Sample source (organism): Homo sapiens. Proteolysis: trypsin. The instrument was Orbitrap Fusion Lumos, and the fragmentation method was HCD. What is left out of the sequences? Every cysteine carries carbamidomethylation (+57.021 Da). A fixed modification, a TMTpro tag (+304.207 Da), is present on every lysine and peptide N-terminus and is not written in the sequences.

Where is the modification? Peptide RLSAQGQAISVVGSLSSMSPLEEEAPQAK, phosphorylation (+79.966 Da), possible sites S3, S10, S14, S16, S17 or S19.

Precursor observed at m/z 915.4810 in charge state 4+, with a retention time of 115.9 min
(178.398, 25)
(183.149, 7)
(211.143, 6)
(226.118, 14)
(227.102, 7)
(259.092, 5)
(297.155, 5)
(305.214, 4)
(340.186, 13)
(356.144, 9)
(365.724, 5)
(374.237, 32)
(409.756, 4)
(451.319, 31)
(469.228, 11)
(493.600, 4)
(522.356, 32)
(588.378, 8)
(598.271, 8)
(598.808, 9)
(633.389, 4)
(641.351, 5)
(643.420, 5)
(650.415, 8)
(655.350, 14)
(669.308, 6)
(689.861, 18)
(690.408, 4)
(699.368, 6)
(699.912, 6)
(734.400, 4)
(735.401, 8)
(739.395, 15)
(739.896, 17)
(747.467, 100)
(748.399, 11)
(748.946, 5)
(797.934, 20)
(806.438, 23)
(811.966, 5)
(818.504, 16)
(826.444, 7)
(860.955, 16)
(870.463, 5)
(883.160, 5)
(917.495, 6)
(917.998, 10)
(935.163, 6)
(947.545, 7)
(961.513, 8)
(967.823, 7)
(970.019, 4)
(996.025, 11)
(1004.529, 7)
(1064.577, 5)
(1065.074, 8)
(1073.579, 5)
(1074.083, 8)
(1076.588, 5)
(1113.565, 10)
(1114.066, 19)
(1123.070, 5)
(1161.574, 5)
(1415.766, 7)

b8++ at 598.808 and b9++ at 655.350 can be matched with the modification on S3, but not with it on S10. For b9++ at 655.350, b11++ at 748.399 and b12++ at 797.934, S3 gives a match and placement on S14 gives none. The modification must be on S3, not on S16, to fit b9++ at 655.350, b11++ at 748.399 and b12++ at 797.934. The modification is located at S3, i.e. RLS[+79.9663]AQGQAISVVGSLSSMSPLEEEAPQAK.

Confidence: fairly confident
Runners-up: RLSAQGQAIS[+79.9663]VVGSLSSMSPLEEEAPQAK (doubtful)
Assigned peaks under the best match: 183.149 = internal-PL-CO | 211.143 = internal-PL | 226.118 = internal-PQ | 259.092 = internal-EE | 297.155 = internal-APQ | 305.214 = whole tag | 340.186 = internal-PLE | 365.724 = y4-NH3++ | 374.237 = y4++ | 409.756 = y5++ | 451.319 = y1 | 469.228 = internal-PLEE | 522.356 = y2 | 598.271 = internal-PLEEE | 598.808 = b8++ | 633.389 = y3-NH3 | 643.420 = b3-H3PO4 | 650.415 = y3 | 655.350 = b9++ | 669.308 = internal-PLEEEA | 689.861 = b10-H2O++ | 739.395 = b11-H2O++ | 739.896 = b11-H2O++ iso1 | 747.467 = y4 | 748.399 = b11++ | 748.946 = b12-H3PO4++ | 797.934 = b12++ | 818.504 = y5 | 826.444 = b13++ | 917.495 = b15-H2O++ | 917.998 = b15-H2O++ iso1 | 947.545 = y6 | 961.513 = b16-NH3++ | 970.019 = b16++ | 1073.579 = b19-H3PO4++ | 1074.083 = b19-H3PO4++ iso1 | 1076.588 = y7 | 1113.565 = b19-H2O++ | 1114.066 = b19-NH3++ | 1415.766 = y10